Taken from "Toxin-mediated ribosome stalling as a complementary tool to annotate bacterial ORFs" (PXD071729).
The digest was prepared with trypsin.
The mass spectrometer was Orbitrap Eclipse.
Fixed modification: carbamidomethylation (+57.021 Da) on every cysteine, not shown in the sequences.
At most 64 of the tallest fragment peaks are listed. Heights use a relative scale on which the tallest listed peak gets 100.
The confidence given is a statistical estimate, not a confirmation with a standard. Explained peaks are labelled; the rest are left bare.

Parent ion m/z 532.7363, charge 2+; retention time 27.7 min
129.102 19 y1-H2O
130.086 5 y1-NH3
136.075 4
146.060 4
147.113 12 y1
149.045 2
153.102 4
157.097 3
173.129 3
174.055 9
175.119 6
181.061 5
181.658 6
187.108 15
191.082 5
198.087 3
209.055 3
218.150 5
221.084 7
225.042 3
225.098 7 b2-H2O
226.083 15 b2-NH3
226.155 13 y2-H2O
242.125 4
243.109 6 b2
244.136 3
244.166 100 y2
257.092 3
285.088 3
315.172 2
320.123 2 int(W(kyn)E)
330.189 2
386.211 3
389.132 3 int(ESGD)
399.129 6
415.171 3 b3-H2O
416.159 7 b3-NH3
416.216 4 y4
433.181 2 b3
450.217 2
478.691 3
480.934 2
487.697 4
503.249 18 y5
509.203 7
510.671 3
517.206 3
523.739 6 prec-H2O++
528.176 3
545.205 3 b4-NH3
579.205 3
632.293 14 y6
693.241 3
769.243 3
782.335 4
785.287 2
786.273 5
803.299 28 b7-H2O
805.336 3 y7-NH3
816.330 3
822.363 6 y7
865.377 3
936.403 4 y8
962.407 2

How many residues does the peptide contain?
9 residues.

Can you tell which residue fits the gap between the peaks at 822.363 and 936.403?
Difference 114.040, in line with asparagine (N) (residue mass 114.043).

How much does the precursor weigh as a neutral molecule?
By the relation M = (m/z − 1.00728) × 2, M is 1063.458 Da.

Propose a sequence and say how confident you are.
1. QNW(kyn)ESGDPK [90%]

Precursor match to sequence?
The deviation from the calculated m/z of 532.7358 is +0.9 ppm.

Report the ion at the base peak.
The peak at m/z 244.166 is assigned to y2, which represents the last 2 residues (PK), charge 1+.

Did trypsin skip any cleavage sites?
Missed sites: 0.